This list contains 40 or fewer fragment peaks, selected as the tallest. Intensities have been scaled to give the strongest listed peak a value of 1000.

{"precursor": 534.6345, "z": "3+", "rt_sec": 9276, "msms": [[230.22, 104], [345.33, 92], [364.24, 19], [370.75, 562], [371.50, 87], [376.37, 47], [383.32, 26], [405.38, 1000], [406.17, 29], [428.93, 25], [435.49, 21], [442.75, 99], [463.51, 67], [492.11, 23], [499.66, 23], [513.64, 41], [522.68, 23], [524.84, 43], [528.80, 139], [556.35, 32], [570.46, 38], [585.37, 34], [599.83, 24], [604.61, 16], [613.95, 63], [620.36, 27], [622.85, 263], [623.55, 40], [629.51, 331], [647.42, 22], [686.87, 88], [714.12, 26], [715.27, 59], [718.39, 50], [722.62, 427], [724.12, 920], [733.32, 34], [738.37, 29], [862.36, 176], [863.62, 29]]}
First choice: (tmt)-DFQIEAAISK(tmt) + a sodium ion in place of a proton (+21.982 Da) (site open)
Match confidence: about even
Neutral mass: 1600.882 Da
Peaks accounted for: y1 376.37 | y2 463.51 | y4 647.42 | y6++ 435.49 | y9++ 629.51 | b1 345.33 | b3 620.36 | b5++ 442.75 | b8++ 570.46 | b9++ 613.95 | precursor-H2O+++ 528.80

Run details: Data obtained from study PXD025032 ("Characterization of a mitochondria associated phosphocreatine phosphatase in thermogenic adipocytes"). Species: Mus musculus. Protein digestion was performed with trypsin. Mass spectrometer: Orbitrap Fusion Lumos. Fragmentation method: CID. MS2 resolution: low (0.5 m/z tolerance).